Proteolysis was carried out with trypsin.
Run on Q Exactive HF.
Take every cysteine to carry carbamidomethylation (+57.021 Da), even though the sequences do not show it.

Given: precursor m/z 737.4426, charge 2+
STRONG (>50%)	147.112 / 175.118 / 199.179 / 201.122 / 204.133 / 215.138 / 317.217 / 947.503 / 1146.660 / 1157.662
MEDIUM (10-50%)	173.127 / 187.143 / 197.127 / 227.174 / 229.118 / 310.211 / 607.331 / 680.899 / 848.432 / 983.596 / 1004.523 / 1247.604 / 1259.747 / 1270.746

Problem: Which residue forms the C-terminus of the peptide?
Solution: Lysine (K)

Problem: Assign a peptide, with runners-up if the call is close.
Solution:
1. ITIYSARPGVVIGK (confidence 0.99)

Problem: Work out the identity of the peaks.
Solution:
147.11,y1
187.14,a2
197.13,b2-H2O
204.13,y2
215.14,b2
310.21,b3-H2O
317.22,y3
680.90,y13++
983.60,y10
1146.66,y11
1157.66,b11
1259.75,y12
1270.75,b12